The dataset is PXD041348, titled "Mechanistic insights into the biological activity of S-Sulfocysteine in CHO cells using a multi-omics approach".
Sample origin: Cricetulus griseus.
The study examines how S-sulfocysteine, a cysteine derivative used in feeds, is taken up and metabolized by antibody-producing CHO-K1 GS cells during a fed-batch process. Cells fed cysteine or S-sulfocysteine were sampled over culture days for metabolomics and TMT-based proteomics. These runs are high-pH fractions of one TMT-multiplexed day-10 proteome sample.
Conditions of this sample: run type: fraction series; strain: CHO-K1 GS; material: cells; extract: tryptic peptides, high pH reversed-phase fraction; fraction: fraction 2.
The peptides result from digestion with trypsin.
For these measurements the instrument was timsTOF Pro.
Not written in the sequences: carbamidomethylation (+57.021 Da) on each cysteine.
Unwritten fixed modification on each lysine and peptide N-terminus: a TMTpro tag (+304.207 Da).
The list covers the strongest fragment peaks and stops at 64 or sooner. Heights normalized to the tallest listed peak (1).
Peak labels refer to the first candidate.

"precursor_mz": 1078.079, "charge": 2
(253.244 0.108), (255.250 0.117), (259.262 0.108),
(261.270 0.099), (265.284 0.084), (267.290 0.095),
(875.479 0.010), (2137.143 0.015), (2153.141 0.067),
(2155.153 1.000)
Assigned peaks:
875.479: b6+
2155.153: parent+
Rank 1: GDLDVAGPNLEGDFK, toss-up, 60%